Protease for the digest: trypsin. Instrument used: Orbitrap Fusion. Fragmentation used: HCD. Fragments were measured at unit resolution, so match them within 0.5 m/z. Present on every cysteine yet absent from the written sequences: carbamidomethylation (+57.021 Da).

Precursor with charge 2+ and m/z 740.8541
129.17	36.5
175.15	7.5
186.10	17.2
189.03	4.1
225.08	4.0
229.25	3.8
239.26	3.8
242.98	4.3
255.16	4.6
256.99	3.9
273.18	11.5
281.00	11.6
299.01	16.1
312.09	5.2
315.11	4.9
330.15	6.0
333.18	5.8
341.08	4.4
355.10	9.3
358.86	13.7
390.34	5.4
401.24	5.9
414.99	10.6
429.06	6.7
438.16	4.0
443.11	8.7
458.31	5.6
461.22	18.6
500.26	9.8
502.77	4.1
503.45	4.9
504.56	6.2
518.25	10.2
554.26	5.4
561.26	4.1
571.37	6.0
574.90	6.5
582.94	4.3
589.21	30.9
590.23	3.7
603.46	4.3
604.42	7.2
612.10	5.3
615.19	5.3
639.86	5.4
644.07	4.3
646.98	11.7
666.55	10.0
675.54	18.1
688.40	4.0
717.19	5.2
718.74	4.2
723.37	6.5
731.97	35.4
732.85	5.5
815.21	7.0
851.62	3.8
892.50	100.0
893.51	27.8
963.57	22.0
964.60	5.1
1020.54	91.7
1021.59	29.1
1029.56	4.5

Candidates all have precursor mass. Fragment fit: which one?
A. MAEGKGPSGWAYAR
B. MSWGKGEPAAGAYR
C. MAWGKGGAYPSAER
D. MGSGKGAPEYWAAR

D, namely MGSGKGAPEYWAAR. b and y ions matched: 8 for A, 4 for B, 7 for C and 17 for D.

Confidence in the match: almost certain, 99%
Marked peaks: 175.15 [y(1)]; 892.50 [y(7)]; 963.57 [y(8)]; 1020.54 [y(9)]; 574.90 [y(10) 2+]; 603.46 [y(11) 2+]; 646.98 [y(12) 2+]; 675.54 [y(13) 2+]; 189.03 [b(2)]; 333.18 [b(4)]; 461.22 [b(5)]; 518.25 [b(6)]; 589.21 [b(7)]; 229.25 [y(2)-NH3]; 315.11 [b(4)-H2O]; 443.11 [b(5)-H2O]; 500.26 [b(6)-H2O]; 571.37 [b(7)-H2O]; 561.26 [a(7)]; 666.55 [y(13)-H2O 2+ or y(5)]; 731.97 [precursor-H2O 2+]; 590.23 [b(7) M+1]; 893.51 [y(7) M+1]; 964.60 [y(8) M+1]; 1021.59 [y(9) M+1]